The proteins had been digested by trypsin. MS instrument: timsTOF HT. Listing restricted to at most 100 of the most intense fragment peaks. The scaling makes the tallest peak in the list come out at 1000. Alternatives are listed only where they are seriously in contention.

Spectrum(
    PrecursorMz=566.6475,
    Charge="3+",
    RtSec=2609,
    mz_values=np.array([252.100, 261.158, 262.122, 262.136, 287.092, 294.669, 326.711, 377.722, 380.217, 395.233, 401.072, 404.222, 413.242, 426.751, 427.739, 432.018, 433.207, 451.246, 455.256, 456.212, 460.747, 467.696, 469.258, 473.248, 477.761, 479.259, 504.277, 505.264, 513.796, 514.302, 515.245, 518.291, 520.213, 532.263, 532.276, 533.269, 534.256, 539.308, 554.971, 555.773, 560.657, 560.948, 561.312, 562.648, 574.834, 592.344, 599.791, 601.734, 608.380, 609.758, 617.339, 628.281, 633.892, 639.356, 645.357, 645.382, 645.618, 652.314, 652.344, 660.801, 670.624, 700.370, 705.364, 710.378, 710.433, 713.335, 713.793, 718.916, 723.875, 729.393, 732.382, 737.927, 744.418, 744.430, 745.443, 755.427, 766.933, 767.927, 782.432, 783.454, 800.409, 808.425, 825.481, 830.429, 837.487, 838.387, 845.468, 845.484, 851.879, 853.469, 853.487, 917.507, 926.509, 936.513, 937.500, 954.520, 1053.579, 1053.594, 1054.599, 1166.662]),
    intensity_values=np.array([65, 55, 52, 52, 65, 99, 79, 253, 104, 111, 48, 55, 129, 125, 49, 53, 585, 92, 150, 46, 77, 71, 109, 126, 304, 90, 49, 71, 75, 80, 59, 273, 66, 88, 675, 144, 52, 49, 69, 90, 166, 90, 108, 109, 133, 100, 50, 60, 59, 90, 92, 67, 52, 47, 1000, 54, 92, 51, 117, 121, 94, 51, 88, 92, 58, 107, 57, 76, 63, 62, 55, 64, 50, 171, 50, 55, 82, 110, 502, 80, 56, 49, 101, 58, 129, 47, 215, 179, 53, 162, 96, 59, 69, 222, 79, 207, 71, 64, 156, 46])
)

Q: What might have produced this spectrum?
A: FNRPPGLATVLVGNDK (99%)

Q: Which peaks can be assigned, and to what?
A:
m/z 262.122: b2
m/z 262.136: y2
m/z 433.207: y4
m/z 477.761: b9(2+)
m/z 515.245: y5-NH3
m/z 518.291: b10-H2O(2+)
m/z 532.276: y5
m/z 560.657: p-H2O(3+)
m/z 574.834: b11-H2O(2+)
m/z 592.344: y12(2+)
m/z 645.357: y6
m/z 652.314: b6-NH3
m/z 710.378: b14-NH3(2+)
m/z 718.916: b14(2+)
m/z 744.430: y7
m/z 766.933: y15-H2O(2+)
m/z 782.432: b7
m/z 845.468: y8
m/z 853.469: b8
m/z 936.513: b9-H2O
m/z 937.500: b9-NH3
m/z 954.520: b9
m/z 1053.579: b10
m/z 1166.662: b11

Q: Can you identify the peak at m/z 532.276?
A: You are looking at y5 at m/z 532.276, which corresponds to the last 5 residues (VGNDK), charge 1+.